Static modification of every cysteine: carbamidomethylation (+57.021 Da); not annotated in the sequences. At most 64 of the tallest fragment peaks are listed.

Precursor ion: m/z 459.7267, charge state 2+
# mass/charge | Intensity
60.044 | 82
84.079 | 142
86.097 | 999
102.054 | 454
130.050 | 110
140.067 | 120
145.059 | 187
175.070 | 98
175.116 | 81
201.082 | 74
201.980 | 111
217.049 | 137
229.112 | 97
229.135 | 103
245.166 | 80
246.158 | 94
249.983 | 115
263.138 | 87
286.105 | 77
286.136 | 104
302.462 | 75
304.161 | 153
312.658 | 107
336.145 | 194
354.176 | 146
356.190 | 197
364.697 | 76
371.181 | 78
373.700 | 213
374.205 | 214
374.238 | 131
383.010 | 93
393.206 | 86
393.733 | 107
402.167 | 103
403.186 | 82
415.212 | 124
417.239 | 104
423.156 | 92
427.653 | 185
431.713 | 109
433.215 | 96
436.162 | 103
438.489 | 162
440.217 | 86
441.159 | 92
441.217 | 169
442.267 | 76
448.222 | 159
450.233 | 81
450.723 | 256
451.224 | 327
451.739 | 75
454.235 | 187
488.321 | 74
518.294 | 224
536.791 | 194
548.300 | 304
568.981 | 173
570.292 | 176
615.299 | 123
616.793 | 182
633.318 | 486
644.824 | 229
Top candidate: GDIDTIER
Estimated confidence: 0.90
Runners-up: none found
Mods: none
Matched intensity: 38%
Measured neutral mass: 917.439 Da
Order taken from the database: G1-D2
What each peak is: 175.116 y1, 304.161 y2, 417.239 y3, 518.294 y4, 633.318 y5, 373.700 y6^2, 286.136 b3, 615.299 b6, 364.697 y6-H2O^2, 145.059 a2, 450.723 precursor-H2O^2, 451.224 precursor-NH3^2, 86.097 immonium L/I, 102.054 immonium E

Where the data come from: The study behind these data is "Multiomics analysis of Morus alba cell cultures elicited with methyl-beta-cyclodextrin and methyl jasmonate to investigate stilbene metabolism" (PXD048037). Species sampled: Morus alba. Experimental condition: material: suspension culture cells; extract: total protein, phenol extraction, tryptic digest. The peptides come from proteins digested with trypsin. Mass spectrometer: 6550 iFunnel Q-TOF LC/MS. Fragmentation method: CID.